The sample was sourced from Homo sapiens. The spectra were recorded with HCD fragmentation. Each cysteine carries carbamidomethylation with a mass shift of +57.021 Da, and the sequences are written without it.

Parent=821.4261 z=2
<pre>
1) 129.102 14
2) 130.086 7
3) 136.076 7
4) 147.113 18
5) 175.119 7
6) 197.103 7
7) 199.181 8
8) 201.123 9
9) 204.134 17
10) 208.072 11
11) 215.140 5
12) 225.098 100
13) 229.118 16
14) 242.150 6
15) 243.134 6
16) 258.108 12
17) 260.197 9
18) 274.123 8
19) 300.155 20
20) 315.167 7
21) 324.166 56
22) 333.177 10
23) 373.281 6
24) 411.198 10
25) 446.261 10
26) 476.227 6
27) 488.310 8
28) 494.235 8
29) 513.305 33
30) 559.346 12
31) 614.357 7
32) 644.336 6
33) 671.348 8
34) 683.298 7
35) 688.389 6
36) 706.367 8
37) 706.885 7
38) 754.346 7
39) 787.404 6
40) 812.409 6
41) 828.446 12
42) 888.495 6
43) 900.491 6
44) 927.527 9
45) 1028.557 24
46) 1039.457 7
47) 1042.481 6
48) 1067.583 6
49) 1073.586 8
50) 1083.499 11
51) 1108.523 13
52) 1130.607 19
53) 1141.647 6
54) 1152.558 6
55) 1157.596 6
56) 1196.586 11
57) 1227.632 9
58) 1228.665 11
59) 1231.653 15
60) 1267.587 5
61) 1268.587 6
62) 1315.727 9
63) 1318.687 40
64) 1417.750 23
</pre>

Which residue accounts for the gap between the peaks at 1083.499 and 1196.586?
The gap is 113.087, which matches leucine or isoleucine (L/I), residue mass 113.084.

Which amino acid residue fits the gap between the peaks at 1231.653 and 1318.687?
The difference is 87.034, which corresponds to serine (S), residue mass 87.032.

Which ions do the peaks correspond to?
147.113  y1
204.134  y2
333.177  y3
446.261  y4
559.346  y5
688.389  y6
888.495  y8
1073.586  y11
1130.607  y12
1231.653  y13
1318.687  y14
1417.750  y15
225.098  b2
324.166  b3
411.198  b4
754.346  b9
1083.499  b12
1196.586  b13
129.102  y1-18
130.086  y1-17
315.167  y3-18
494.235  b5-18
197.103  a2
201.123  int SL
215.140  int LE-28
243.134  int LE
300.155  int LEG

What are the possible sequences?
SHVSTGGGASLELLEGK
Assignment confidence: 99%
Other possibilities: none found

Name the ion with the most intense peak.
The peak at m/z 225.098 is the ion b2, which here means the first 2 residues (SH), charge 1+.

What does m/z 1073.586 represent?
Identity of m/z 1073.586: y11 - the last 11 residues (GGASLELLEGK), charge 1+.

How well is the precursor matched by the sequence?
The deviation from the calculated m/z of 821.4258 is +0.4 ppm.